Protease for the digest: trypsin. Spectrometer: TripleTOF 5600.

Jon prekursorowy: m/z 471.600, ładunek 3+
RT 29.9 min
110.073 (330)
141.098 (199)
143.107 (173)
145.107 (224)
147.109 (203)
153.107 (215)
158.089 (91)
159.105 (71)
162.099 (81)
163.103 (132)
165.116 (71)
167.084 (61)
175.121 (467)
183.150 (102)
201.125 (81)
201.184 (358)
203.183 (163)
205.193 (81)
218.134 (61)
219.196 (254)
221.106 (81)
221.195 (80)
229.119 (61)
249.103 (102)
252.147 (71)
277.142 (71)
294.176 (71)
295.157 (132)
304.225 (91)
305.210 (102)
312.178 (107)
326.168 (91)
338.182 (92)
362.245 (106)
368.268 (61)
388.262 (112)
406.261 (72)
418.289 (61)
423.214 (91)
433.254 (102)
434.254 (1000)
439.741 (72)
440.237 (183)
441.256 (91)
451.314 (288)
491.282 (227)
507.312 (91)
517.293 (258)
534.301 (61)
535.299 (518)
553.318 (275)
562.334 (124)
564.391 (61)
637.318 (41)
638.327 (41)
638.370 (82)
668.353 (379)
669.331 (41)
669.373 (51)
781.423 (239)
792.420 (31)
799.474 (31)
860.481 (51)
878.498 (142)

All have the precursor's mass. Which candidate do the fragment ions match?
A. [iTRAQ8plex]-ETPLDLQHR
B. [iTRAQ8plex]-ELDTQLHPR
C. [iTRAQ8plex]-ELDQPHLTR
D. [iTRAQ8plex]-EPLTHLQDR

A fits best.

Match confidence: confident
Ions assigned:
110.073	imm. H
175.121	y1
201.125	internal-LD-CO
229.119	internal-LD
295.157	y2-NH3
305.210	intact tag
312.178	y2
326.168	y5-NH3^2+
406.261	a1
423.214	y3-NH3
434.254	b1
439.741	y7^2+
440.237	y3
507.312	a2
517.293	b2-H2O
535.299	b2
553.318	y4
668.353	y5
781.423	y6
860.481	b5
878.498	y7